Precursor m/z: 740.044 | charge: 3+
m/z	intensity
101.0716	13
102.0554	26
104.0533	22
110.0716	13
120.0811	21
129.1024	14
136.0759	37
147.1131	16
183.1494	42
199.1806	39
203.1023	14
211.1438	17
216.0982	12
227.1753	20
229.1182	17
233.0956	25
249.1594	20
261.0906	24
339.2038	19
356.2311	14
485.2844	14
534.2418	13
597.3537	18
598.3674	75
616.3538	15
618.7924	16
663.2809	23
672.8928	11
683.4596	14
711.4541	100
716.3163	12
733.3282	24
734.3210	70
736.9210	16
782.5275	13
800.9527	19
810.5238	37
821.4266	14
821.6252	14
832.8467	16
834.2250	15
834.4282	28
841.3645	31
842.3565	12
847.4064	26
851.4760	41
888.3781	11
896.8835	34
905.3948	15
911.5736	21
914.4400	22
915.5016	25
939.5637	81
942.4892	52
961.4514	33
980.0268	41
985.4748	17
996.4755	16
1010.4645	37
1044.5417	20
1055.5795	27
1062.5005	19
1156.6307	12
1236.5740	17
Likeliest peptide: LLEERVSDLTTNLAEEEEK (0.99)
Modified residues: none | Monoisotopic mass: 2217.1012 Da | Bonds covered: 11 of 18 | Protein's organism: Mus musculus
Matched peaks: E immonium = 102.0554, y1-18 = 129.1024, y1 = 147.1131, a2 = 199.1806, y3(2+) = 203.1023, b2 = 227.1753, y4 = 534.2418, y5 = 663.2809, y6-18 = 716.3163, y6 = 734.3210, b15-17(2+) = 834.4282, y7 = 847.4064, b8 = 942.4892, y8 = 961.4514, y17(2+) = 996.4755, b9 = 1055.5795, y9 = 1062.5005, b10 = 1156.6307

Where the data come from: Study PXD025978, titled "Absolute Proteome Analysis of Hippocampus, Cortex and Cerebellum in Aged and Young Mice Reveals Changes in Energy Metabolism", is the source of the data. Derived from Mus musculus. Experimental condition: strain: C57BL/10J; extract: SDS lysate, MED FASP LysC and trypsin digest. Peptides were produced with trypsin as the protease. Acquisition details: instrument Q Exactive HF, fragmentation HCD.